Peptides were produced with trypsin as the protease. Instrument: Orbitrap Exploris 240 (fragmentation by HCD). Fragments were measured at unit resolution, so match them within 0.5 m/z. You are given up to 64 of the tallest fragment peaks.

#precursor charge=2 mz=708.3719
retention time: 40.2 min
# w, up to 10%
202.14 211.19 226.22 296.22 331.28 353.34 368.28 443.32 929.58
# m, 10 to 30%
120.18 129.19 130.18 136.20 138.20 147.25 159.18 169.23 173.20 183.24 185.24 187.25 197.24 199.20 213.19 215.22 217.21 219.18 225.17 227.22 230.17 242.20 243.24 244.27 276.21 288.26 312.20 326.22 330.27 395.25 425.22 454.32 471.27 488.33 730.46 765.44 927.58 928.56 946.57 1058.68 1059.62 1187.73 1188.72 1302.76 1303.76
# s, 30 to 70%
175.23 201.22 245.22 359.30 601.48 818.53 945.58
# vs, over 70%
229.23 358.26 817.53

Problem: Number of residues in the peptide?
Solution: Its length is 12 residues.

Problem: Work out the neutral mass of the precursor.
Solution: First m/z − 1.00728, then × 2: 1414.729 Da.

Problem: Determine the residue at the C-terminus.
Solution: R = arginine.

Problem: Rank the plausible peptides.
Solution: IDELQSELEALR
Estimated confidence: 0.99

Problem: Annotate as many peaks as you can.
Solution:
175.23	y_1
288.26	y_2
488.33	y_4
601.48	y_5
730.46	y_6
817.53	y_7
945.58	y_8
1058.68	y_9
1187.73	y_10
1302.76	y_11
229.23	b_2
358.26	b_3
471.27	b_4
928.56	b_8
927.58	y_8-H2O
211.19	b_2-H2O
201.22	a_2
330.27	a_3
443.32	a_4
818.53	y_7 isotope
929.58	b_8 isotope
946.57	y_8 isotope
1059.62	y_9 isotope
1188.72	y_10 isotope
1303.76	y_11 isotope

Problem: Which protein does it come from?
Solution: Regulator of microtubule dynamics protein 1 (LOC727538, A0A7M7GQT0), residues 48 to 59.

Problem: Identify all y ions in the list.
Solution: y1, y2, y4, y5, y6, y7, y8, y9, y10 and y11.

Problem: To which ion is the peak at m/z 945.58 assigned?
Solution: Peak m/z 945.58 -> y_8: the last 8 residues (QSELEALR), charge 1+.

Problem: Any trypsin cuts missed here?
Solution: No.